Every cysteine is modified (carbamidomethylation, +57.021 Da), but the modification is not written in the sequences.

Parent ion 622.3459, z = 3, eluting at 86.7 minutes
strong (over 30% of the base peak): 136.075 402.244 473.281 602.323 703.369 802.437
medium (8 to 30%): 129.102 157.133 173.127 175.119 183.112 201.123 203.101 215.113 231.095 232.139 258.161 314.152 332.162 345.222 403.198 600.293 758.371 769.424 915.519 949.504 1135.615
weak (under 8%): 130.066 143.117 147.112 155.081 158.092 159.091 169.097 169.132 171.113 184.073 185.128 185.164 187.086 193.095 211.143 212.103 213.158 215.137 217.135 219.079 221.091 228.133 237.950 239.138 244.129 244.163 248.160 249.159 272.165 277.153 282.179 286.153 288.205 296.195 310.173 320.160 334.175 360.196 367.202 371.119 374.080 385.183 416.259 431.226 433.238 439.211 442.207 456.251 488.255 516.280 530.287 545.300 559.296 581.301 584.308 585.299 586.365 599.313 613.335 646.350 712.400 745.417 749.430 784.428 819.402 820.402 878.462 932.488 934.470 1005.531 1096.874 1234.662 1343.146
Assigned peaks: -
Likeliest peptide: unknown

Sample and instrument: Material from Phaeodactylum tricornutum was analysed. Experimental condition: material: cells. Protease: trypsin. Analysis was carried out on Q Exactive Plus.